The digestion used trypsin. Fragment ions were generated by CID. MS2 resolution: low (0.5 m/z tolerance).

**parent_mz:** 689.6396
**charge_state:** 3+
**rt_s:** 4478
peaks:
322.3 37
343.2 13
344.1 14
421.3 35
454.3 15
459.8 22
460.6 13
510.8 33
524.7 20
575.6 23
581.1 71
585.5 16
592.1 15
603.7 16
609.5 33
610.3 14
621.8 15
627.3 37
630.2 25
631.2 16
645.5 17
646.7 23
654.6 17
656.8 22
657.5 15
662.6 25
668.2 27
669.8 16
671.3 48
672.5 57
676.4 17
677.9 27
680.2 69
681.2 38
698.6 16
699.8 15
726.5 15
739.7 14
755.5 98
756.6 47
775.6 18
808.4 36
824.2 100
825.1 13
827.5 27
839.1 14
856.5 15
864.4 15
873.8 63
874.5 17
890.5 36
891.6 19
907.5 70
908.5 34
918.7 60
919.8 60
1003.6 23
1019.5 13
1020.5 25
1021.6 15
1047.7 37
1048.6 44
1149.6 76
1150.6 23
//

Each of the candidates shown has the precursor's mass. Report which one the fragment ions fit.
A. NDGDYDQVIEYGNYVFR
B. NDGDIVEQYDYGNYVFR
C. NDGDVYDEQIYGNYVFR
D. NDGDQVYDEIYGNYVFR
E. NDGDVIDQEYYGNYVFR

NDGDYDQVIEYGNYVFR, listed as A. b and y ions matched to peaks: 17 for A, 10 for B, 10 for C, 11 for D and 10 for E.

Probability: 99%
Fragment ions: 322.3 -> y2, 421.3 -> y3, 454.3 -> b8^2, 510.8 -> b9^2, 524.7 -> y8^2, 575.6 -> b10^2, 581.1 -> y9^2, 656.8 -> b11^2, 676.4 -> b12-H2O^2, 698.6 -> y5, 755.5 -> y6, 756.6 -> y6 iso1, 808.4 -> b7, 824.2 -> b14^2, 873.8 -> b15^2, 907.5 -> b8, 908.5 -> b8 iso1, 918.7 -> y7, 1020.5 -> b9, 1021.6 -> b9 iso1, 1047.7 -> y8, 1149.6 -> b10, 1150.6 -> b10 iso1